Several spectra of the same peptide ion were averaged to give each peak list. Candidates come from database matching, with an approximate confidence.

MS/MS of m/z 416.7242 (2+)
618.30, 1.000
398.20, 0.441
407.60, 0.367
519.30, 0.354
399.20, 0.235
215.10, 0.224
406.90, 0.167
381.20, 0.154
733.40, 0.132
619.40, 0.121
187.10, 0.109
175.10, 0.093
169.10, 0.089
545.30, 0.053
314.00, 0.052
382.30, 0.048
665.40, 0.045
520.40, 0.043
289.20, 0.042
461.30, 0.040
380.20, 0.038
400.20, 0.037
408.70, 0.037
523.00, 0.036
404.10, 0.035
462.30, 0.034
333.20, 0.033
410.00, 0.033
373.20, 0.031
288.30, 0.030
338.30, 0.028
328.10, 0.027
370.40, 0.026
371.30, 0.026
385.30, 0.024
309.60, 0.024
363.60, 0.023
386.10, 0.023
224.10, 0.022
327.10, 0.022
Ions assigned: {"y3": 333.20, "y5": 519.30, "y6": 618.30, "y7": 733.40, "b2": 215.10, "b4": 371.30, "a2": 187.10, "p-H2O 2+": 407.60, "y5 13C": 520.40, "y6 13C": 619.40}
Best candidate: VDVGESVK - confident, 99%
PTMs: none
Elemental formula: C35H61N9O14
Matched intensity: 55%
Bonds covered: 5 of 7
From protein: Multifunctional tryptophan biosynthesis protein (trp1, Q92370)
Location: 5-12

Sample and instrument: The sample under study is from Schizosaccharomyces pombe. Note that fragmentation was by CID. Low-resolution MS/MS; allow 0.5 m/z on fragment masses.